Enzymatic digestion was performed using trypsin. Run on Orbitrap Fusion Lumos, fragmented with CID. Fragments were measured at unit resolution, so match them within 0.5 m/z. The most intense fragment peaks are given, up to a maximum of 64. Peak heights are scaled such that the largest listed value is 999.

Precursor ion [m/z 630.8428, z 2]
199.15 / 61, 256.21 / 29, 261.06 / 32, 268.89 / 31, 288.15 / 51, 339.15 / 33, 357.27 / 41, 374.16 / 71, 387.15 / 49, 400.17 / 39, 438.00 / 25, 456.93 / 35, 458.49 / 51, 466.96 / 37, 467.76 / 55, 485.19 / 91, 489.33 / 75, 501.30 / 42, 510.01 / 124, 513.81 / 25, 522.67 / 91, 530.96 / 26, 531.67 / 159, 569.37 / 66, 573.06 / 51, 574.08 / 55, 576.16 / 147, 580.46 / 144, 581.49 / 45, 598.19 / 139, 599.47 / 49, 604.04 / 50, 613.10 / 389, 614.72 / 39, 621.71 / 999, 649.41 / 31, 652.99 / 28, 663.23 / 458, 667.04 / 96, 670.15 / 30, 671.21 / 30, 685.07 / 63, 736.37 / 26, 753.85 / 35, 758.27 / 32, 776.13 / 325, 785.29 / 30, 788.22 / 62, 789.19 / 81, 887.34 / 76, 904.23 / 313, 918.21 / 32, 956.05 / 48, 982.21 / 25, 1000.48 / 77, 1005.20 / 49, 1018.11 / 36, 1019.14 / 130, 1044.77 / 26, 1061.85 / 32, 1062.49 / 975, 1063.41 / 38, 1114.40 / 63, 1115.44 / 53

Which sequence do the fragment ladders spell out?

The neutral mass of the precursor (m/z 630.8428, 2+) is 1259.671 Da.

Stepping through the y ions from the C-terminus, beginning from water plus a proton (19.018):
y2 261.06: +242.04 = a gap that could be E + L/I, or K/Q + N
y3 374.16: +113.10 = L/I
y4 489.33: +115.17 = D
y5 576.16: +86.83 = S
y6 663.23: +87.07 = S
y7 776.13: +112.90 = L/I
y8 904.23: +128.10 = K/Q
y10 1062.49: +158.26 = a gap that could be A + S, or G + T
Whole peptide (MH+) minus the last y ion: 198.19 = a gap that could be P + T, or V + V

b fragments, read from the N-terminus, starting with one proton (1.007):
b2 199.15: +198.14 = a gap that could be P + T, or V + V
b3 256.21: +57.06 = G
b5 485.19: +228.98 = a gap that could be D + N, or K/Q + T
b6 598.19: +113.00 = L/I
b(n) 1000.48: +402.29 = a gap, not read here
b(n) 1114.40: +113.92 = N
From the last b ion to the whole peptide (MH+, less water): 128.27 = K/Q

From b 256.21, y 904.23 and the neutral mass: 101.25 = T

So far the sequence reads [gap 198.14]GT(K/Q)LSSDLN(K/Q), with masses in place of the unread parts. L is written for L/I.

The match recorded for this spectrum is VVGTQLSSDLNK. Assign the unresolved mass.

- VV: calculated 198.137, observed 198.14
Its calculated mass is 1259.672 Da, and the precursor gives 1259.671.

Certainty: 99%
Ion assignments:
| m/z | ion |
|---|---|
| 621.71 | precursor-H2O 2+ |
| 1062.49 | y10 |
| 663.23 | y6 |
| 776.13 | y7 |
| 904.23 | y8 |
| 531.67 | y10 2+ |
| 576.16 | y5 |
| 598.19 | b6 |
| 522.67 | y10-H2O 2+ |
| 485.19 | b5 |
| 1000.48 | b10 |
| 489.33 | y4 |
| 374.16 | y3 |
| 1114.40 | b11 |
| 199.15 | b2 |
| 1115.44 | b11 isotope |
| 1063.41 | y10 isotope |
| 339.15 | b4-H2O |
| 261.06 | y2 |
| 758.27 | y7-H2O |
| 256.21 | b3 |